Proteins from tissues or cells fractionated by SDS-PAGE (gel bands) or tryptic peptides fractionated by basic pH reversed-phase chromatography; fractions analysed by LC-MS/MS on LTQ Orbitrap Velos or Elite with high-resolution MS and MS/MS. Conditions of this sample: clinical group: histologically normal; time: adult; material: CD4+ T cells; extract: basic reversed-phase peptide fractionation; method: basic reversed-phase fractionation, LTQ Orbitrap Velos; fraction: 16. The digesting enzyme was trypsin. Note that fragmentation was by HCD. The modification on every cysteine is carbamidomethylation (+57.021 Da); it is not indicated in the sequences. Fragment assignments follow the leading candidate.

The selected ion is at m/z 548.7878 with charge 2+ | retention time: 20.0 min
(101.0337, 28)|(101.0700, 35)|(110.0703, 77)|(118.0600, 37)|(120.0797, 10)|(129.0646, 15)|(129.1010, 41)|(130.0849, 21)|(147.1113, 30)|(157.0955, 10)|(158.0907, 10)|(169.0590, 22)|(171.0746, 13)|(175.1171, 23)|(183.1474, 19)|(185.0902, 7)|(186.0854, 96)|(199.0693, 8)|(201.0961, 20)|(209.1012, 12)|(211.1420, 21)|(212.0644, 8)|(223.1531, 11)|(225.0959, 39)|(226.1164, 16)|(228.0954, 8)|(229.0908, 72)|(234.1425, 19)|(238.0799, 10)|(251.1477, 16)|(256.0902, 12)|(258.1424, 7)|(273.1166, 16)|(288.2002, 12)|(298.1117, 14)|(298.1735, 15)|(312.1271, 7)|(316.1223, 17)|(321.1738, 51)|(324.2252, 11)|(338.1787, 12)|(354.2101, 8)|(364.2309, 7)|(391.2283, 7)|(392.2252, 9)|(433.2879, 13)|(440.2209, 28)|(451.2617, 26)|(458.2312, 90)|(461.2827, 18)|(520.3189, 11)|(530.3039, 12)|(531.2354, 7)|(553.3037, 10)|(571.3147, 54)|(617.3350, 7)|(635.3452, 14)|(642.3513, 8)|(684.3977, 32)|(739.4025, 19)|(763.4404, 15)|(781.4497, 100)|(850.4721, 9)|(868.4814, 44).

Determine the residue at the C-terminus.
That is lysine (K).

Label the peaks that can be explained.
y1 +K	147.1113
y2 +S	234.1425
y3 +S	321.1738
y4 +H	458.2312
y5 +L	571.3147
y6 +L	684.3977
y7 +P	781.4497
y7++	391.2283
y8 +S	868.4814
b1 +(carb)-G	101.0337
b2 +Q	229.0908
b3 +S	316.1223
y1-H2O	129.1010
y1-NH3	130.0849
y4-H2O	440.2209
y5-H2O	553.3037
y7-H2O	763.4404
y8-H2O	850.4721
b2-NH3	212.0644
b3-H2O	298.1117
a2	201.0961
internal SP-CO	157.0955
internal PL-CO	183.1474
internal SP	185.0902
internal PL	211.1420
internal LH-CO	223.1531
internal HS	225.0959
internal LH	251.1477
internal SPL	298.1735
internal HSS	312.1271
internal PLL	324.2252
internal LHS	338.1787
internal LLH	364.2309
internal LLHS	451.2617
internal PLLH	461.2827
internal PLLHSS	635.3452
immonium Q	101.0700
immonium H	110.0703

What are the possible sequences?
- (carb)-GQSPLLHSSK, 0.99

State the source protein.
Unconventional myosin-XVIIIa (MYO18A, Q92614), residues 914 to 923.

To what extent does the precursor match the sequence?
m/z (calc) = 548.7909; error = -5.7 ppm.